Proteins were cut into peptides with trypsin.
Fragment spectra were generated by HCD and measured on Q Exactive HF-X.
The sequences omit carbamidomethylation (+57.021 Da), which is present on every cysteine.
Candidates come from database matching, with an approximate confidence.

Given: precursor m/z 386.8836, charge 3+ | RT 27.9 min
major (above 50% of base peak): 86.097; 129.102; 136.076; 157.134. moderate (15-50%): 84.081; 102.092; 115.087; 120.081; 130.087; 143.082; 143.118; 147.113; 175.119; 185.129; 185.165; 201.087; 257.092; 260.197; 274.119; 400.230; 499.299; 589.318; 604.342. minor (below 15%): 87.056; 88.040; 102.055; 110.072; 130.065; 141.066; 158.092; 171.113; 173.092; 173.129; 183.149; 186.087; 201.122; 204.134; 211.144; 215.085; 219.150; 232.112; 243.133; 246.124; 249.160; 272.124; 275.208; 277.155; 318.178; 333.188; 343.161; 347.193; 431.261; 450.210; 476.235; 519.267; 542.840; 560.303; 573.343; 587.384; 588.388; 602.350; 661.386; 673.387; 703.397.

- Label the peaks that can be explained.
  y1 147.113, y2 260.197, y6 703.397, b2 143.082, b3 272.124, b4 343.161, y1-H2O 129.102, y1-NH3 130.087, y7-NH3++ 400.230, a2 115.087, K-NH3 immonium 84.081, L/I immonium 86.097, D immonium 88.040, E immonium 102.055

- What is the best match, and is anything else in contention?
  AAEALAKEDLK (firm)

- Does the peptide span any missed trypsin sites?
  Missed cleavages: 1; C-terminal to K7.